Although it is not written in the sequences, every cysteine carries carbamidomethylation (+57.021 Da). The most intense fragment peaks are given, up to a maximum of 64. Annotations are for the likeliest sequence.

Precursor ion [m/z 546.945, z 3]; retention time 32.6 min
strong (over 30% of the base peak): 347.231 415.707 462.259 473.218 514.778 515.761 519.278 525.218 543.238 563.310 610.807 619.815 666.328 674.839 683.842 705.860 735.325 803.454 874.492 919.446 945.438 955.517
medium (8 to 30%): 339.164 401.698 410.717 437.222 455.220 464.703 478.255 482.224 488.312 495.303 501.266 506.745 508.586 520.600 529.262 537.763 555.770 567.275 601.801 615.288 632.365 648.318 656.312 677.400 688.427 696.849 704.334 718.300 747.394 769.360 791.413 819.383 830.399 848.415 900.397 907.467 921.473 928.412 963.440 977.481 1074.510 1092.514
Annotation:
b3-H2O	339.164
y3	347.231
b7-H2O(2+)	415.707
y4	462.259
b8-H2O(2+)	473.218
b8(2+)	482.224
y9(2+)	529.262
y5	563.310
b6-H2O	677.400
y12-H2O(2+)	696.849
y12(2+)	705.860
y7	791.413
b7-H2O	830.399
b7	848.415
b8-H2O	945.438
b8	963.440
Peptide candidates:
* EVQKPLEDITDSLK with an aluminium ion in place of three protons (+23.958 Da); the site is not settled	good
Precursor neutral mass: 1637.813 Da

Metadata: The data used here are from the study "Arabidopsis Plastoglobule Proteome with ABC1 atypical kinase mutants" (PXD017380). Material from Arabidopsis thaliana was analysed. Sample details: strain: Col-0; time: 2.5 weeks growth; medium: soil, 16 hour photoperiod. Digestion was done with trypsin. Acquired on Q Exactive.